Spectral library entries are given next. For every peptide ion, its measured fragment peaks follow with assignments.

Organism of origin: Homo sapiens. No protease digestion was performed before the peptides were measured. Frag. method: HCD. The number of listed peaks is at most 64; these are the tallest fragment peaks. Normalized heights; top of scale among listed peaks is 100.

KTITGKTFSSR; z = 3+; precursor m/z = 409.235
100.496 6
101.019 7
109.600 7
119.137 6
120.082 12 imm F
129.102 100
138.093 8
155.469 8
161.237 7
186.124 21
187.144 57
190.950 7
196.610 7
200.071 7
215.140 17
246.937 8
254.948 11
278.692 7
304.816 8
347.837 14
348.879 8
349.185 31 y3
363.201 16 y6++
366.851 10
383.052 8
391.241 56
442.242 22 y8++
496.250 48 y4
499.755 8
597.300 40 y5
640.448 8
744.010 9
782.424 21 y7
800.049 8
811.540 8
883.462 36 y8
884.484 22
907.280 9
1175.986 12
Chance of being right: 99%

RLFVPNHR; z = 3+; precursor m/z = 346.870
110.071 24 imm H
112.087 16 imm R-NH3
113.476 5
115.086 11
115.281 5
116.738 6
120.081 56 imm F
129.102 6
144.697 5
145.664 5
156.075 6
157.108 11 y1-H2O
158.091 7 y1-NH3
175.119 37 y1
185.738 5
189.261 5
193.034 6
196.587 13
225.171 13
230.467 5
242.196 17 a2
245.869 6
251.058 17
252.108 8 int NH
253.627 10 y4-NH3++
262.140 11 y4++
270.192 75 b2
295.150 14 y2-NH3
312.178 18 y2
314.517 6
322.031 6
325.042 6
338.172 6
362.823 5
373.330 6
389.267 72 a3
392.166 6
395.635 7
409.195 19 y3-NH3
417.261 100 b3
426.222 42 y3
488.333 55 a4
495.608 6
506.250 22 y4-NH3
516.333 15 b4
523.273 81 y4
544.378 7
563.171 6
719.726 9
775.430 7
900.954 6
901.113 6
1001.289 7
1020.209 9
Chance of being right: 99%